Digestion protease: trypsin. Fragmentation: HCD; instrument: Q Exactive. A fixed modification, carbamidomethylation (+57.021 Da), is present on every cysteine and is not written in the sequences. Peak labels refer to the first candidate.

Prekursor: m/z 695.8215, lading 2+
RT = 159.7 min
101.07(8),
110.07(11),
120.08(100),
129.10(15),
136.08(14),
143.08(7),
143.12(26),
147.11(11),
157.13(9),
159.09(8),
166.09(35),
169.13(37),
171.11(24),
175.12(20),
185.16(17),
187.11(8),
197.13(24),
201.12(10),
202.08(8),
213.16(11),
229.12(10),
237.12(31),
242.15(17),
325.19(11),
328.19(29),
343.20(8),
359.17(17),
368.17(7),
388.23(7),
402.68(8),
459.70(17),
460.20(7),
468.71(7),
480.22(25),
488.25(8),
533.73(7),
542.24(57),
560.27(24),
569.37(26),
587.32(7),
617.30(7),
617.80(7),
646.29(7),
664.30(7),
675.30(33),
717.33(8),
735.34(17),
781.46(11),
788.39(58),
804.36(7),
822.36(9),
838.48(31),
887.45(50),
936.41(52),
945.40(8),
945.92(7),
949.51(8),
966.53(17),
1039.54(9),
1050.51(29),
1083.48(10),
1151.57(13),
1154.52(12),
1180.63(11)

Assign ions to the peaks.
166.09 y1
237.12 y2
480.22 b4
664.30 b6
735.34 b7
368.17 b7 2+
822.36 b8
936.41 b9
468.71 b9 2+
1083.48 b10
542.24 b10 2+
1154.52 b11
646.29 b6-H2O
717.33 b7-H2O
359.17 b7-H2O 2+
804.36 b8-H2O
402.68 b8-H2O 2+
459.70 b9-H2O 2+
460.20 b9-NH3 2+
533.73 b10-NH3 2+
110.07 imm H
120.08 imm F

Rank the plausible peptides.
HNIDPSASNFAAF - 99%

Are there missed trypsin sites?
It has none.

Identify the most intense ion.
The peak at m/z 120.08 is the ion imm F, which here means the immonium ion of phenylalanine.

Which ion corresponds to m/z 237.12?
The annotation at m/z 237.12 is y2, which stands for the last 2 residues (AF), charge 1+.